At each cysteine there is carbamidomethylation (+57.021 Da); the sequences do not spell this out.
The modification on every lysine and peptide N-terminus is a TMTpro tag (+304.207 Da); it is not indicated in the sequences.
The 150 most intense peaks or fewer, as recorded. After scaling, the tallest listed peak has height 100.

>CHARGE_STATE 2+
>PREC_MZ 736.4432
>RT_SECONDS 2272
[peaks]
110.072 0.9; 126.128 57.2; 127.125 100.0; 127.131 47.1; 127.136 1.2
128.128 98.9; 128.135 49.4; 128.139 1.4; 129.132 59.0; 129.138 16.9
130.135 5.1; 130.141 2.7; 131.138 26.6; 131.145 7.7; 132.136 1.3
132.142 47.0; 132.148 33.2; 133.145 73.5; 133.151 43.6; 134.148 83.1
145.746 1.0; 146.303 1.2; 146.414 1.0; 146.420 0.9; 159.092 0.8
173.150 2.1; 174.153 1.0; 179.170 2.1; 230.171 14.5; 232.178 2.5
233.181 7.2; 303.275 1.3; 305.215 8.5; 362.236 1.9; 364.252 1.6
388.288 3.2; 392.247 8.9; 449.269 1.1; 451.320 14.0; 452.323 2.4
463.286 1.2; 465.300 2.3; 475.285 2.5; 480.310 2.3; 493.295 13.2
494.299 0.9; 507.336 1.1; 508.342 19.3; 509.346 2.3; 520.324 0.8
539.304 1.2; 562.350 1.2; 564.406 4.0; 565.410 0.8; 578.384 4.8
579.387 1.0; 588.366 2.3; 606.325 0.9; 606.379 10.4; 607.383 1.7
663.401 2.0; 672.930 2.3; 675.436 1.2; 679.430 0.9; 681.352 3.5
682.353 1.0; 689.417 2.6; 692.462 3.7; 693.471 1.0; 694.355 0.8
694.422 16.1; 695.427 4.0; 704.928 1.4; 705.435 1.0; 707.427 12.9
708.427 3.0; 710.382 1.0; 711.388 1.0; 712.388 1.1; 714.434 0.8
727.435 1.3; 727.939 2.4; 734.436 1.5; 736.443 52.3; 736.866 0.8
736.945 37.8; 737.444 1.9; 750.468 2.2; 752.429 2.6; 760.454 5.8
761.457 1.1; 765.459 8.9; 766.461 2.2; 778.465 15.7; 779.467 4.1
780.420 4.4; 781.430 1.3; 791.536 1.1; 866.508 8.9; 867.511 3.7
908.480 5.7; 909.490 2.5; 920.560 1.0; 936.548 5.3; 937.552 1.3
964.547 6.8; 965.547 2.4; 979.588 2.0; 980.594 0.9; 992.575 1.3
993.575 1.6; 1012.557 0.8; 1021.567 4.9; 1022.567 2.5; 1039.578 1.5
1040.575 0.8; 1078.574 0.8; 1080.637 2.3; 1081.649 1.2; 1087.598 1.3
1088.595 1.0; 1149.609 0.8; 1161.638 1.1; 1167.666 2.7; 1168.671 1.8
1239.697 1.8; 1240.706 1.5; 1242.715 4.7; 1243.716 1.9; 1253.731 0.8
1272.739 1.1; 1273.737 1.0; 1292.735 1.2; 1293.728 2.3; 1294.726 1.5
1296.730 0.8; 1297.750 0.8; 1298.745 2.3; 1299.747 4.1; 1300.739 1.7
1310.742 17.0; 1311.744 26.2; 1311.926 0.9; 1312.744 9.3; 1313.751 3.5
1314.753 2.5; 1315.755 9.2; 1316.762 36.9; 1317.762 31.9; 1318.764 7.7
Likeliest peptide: STITAWGK, probability 0.99
PTMs: only the fixed ones
Formula: C55[13C]14H112N12[15N]4O18
Share of listed intensity explained: 79%
Cleavages seen: 7 of 7
Protein: Nicotinamide phosphoribosyltransferase (NAMPT, P43490)
Location: 248-255
Organism: Homo sapiens
Termini: one end was not made by the enzyme
Interpreted peaks:
127.13 → reporter ion
128.13 → reporter ion
134.15 → reporter ion
133.15 → reporter ion
129.13 → reporter ion
126.13 → reporter ion
736.44 → precursor^2
128.14 → reporter ion
127.13 → reporter ion
132.14 → reporter ion
133.15 → reporter ion
736.95 → precursor^2 M+1
132.15 → reporter ion
131.14 → reporter ion
508.34 → y2
129.14 → reporter ion
694.42 → y3
778.47 → b5
451.32 → y1
493.30 → b2
707.43 → b4
606.38 → b3
392.25 → b1
866.51 → y5
765.46 → y4
305.22 → tag ion
131.15 → reporter ion
964.55 → b6
760.45 → b5-H2O
936.55 → a6
130.14 → reporter ion
1021.57 → b7
578.38 → a3
779.47 → b5 M+1
695.43 → y3 M+1
867.51 → y5 M+1
708.43 → b4 M+1
130.14 → reporter ion
689.42 → b4-H2O
1022.57 → b7 M+1
475.29 → b2-H2O
965.55 → b6 M+1
452.32 → y1 M+1
1080.64 → y7
588.37 → b3-H2O
509.35 → y2 M+1
465.30 → a2
766.46 → y4 M+1
750.47 → a5
979.59 → y6
737.44 → precursor^2 M+2
607.38 → b3 M+1
993.58 → a7
364.25 → a1
128.14 → reporter ion
132.14 → reporter ion
937.55 → a6 M+1
727.44 → precursor-H2O^2
1081.65 → y7 M+1
127.14 → reporter ion
761.46 → b5-H2O M+1
579.39 → a3 M+1
980.59 → y6 M+1
679.43 → a4
494.30 → b2 M+1
159.09 → immonium W

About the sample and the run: Species: Homo sapiens. Thermal proteome profiling of 20 childhood B cell precursor acute lymphoblastic leukemia cell lines was used to detect functional proteoform groups from peptide melting curves and to link proteoform thermal stability to drug sensitivity. Each TMTpro 16-plex set combines eight heating temperatures (41–63 °C) of two cell lines and was deeply fractionated by HiRIEF before LC-MS/MS. The sample: material: cells; health: childhood B cell precursor acute lymphoblastic leukemia; extract: soluble protein after heat treatment; fraction: 57. Proteins were subjected to digestion with trypsin. The instrument was Q Exactive HF, and the fragmentation method was HCD.